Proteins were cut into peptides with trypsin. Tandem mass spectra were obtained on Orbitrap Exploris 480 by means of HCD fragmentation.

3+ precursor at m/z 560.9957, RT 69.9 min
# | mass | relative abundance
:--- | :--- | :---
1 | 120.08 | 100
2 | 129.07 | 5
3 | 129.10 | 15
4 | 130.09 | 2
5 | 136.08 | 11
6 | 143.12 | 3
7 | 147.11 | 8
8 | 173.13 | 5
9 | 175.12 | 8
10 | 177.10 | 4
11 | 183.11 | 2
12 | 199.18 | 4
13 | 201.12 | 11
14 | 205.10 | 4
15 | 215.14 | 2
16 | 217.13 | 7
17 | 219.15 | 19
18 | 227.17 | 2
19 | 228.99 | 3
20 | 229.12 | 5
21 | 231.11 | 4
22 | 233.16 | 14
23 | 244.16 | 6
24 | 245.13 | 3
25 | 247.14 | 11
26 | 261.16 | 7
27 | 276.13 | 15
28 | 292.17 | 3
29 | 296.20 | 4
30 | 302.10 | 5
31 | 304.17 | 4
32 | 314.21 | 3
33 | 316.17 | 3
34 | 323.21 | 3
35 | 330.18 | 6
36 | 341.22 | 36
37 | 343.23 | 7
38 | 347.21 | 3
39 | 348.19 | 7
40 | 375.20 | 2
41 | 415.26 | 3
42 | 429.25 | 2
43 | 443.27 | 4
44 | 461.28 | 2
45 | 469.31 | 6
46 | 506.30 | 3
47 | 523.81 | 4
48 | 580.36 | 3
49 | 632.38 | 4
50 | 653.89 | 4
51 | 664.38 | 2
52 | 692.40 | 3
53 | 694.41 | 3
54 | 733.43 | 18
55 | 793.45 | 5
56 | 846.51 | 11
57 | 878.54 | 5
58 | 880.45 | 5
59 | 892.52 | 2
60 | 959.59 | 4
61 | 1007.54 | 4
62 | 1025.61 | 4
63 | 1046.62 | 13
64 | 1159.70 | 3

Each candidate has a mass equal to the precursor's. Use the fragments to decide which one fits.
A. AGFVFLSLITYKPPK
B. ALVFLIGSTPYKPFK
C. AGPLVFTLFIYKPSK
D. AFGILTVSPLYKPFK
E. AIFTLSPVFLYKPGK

A - AGFVFLSLITYKPPK. Ion matches (b and y): 16 for A, 2 for B, 2 for C, 4 for D and 1 for E.

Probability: 0.99
Fragment matches:
- y1 +K, 147.11
- y2 +P, 244.16
- y3 +P, 341.22
- y4 +K, 469.31
- y5 +Y, 632.38
- y6 +T, 733.43
- y7 +I, 846.51
- y8 +L, 959.59
- y9 +S, 1046.62
- y9²⁺, 523.81
- y10 +L, 1159.70
- y10²⁺, 580.36
- y11²⁺ +F, 653.89
- b2 +AG, 129.07
- b3 +F, 276.13
- b4 +V, 375.20
- y1-H2O, 129.10
- y1-NH3, 130.09
- y3-H2O, 323.21
- a4, 347.21
- internal-LS-CO, 173.13
- internal-GF-CO, 177.10
- internal-LS-H2O, 183.11
- internal-LI-CO, 199.18
- internal-LS, 201.12
- internal-GF, 205.10
- internal-IT, 215.14
- internal-FV-CO, 219.15
- internal-LI, 227.17
- internal-FL-CO, 233.16
- internal-FV, 247.14
- internal-FL, 261.16
- internal-YK, 292.17
- internal-LSL-H2O, 296.20
- internal-GFV, 304.17
- internal-LSL, 314.21
- internal-FLS-H2O, 330.18
- internal-FLS, 348.19
- internal-FLSL, 461.28
- internal-ITYK, 506.30
- Imm-F, 120.08
- Imm-Y, 136.08